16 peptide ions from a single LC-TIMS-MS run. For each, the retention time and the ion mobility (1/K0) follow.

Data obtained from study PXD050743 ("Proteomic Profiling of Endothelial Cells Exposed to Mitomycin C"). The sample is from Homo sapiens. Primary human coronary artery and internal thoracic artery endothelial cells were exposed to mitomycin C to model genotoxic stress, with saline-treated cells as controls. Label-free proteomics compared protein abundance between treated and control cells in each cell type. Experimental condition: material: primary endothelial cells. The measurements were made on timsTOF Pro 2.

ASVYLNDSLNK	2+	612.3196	21.1	0.915
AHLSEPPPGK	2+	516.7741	7.3	0.845
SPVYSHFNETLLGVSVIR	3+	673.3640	50.2	0.957
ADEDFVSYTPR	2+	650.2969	24.3	0.938
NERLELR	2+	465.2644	11.2	0.820
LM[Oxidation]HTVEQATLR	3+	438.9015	11.7	0.764
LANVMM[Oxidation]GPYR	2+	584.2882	22.0	0.891
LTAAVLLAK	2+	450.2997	32.9	0.797
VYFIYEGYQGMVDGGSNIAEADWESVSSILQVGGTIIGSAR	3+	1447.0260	64.1	1.276
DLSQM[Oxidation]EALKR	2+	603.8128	11.1	0.929
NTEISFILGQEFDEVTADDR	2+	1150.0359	59.7	1.249
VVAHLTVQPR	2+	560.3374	14.8	0.927
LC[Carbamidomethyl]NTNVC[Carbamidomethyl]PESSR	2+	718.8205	10.2	0.975
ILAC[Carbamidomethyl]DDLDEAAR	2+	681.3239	22.7	0.967
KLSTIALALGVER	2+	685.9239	39.7	1.014
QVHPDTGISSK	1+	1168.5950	7.9	1.299